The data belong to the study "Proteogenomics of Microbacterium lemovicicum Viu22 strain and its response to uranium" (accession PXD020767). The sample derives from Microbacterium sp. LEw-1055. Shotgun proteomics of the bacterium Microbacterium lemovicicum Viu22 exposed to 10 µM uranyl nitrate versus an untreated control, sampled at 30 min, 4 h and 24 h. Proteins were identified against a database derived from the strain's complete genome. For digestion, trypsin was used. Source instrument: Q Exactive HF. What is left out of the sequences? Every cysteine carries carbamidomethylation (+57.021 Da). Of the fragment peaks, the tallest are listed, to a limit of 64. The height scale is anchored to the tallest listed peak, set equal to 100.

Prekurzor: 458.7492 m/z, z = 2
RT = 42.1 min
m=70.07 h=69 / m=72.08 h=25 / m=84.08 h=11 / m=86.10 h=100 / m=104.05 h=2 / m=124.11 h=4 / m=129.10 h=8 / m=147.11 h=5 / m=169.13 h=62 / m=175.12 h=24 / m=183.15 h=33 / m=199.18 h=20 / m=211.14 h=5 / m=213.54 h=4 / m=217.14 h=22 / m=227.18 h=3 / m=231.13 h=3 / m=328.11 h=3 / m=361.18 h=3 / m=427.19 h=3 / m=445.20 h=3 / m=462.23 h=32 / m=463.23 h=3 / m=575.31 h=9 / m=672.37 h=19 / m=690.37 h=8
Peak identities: y1 +R = 175.12; y3 +AD = 361.18; y4 +T = 462.23; y5 +L = 575.31; y6 +P = 672.37; y4-NH3 = 445.20; a2 = 217.14; int PL-CO = 183.15; int PL = 211.14; Imm-P = 70.07; Imm-L/I = 86.10; Imm-M = 104.05
Putative IDs: {"LMPLTADR": 0.99}
PTMs: none
Share of listed intensity explained: 67%
Cleavages seen: 5 of 7
Residues whose order the peaks leave open: L1-M2, A6-D7